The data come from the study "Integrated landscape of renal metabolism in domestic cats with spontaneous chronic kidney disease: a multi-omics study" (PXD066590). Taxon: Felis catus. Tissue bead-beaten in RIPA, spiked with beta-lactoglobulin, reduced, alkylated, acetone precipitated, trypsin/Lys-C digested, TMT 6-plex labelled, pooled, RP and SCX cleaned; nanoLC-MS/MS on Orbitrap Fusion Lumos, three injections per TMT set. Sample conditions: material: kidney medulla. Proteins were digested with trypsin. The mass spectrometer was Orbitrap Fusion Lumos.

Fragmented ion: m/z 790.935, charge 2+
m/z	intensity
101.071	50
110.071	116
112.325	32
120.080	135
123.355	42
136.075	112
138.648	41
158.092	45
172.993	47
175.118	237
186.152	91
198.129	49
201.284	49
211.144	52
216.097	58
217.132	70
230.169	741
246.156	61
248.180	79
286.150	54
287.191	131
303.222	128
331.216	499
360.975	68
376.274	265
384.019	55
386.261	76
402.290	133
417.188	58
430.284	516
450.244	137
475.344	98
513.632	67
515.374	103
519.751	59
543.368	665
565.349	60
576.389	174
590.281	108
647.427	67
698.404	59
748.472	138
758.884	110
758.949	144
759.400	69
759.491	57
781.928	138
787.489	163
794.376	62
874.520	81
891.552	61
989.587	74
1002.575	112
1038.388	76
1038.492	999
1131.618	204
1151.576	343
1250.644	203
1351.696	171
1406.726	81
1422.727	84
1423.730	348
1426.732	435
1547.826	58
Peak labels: 175.118 is y1 +R, 450.244 is y3 +FQ, 794.376 is y6 +SQE, 1038.492 is y8 +PF, 519.751 is y8++, 1151.576 is y9 +L, 1250.644 is y10 +V, 331.216 is b1 +(+229.16)-T, 430.284 is b2 +V, 543.368 is b3 +L, 787.489 is b5 +PF, 874.520 is b6 +S, 1002.575 is b7 +Q, 1131.618 is b8 +E, 158.092 is y1-NH3, 286.150 is y2-NH3, 303.222 is a1, 402.290 is a2, 515.374 is a3, 759.491 is a5, 781.928 is precursor-H2O++, 211.144 is int LP, 216.097 is int SQ, 101.071 is imm(Q), 120.080 is imm(F), 230.169 is whole tag
Candidate peptides:
- (+229.16)-TVLPFSQEFQR: 99%
Elemental formula: C70[13C]4H114N17[15N]O20; Explained intensity: 60%; Bond coverage: 8 of 10; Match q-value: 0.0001; From protein: Cytoplasmic FMR1-interacting protein (CYFIP1, M3WIC1); Residues: 867-877; Organism: Felis catus; Neutral mass: 1579.855 Da; Order not shown by the fragments: P4-F5, F9-Q10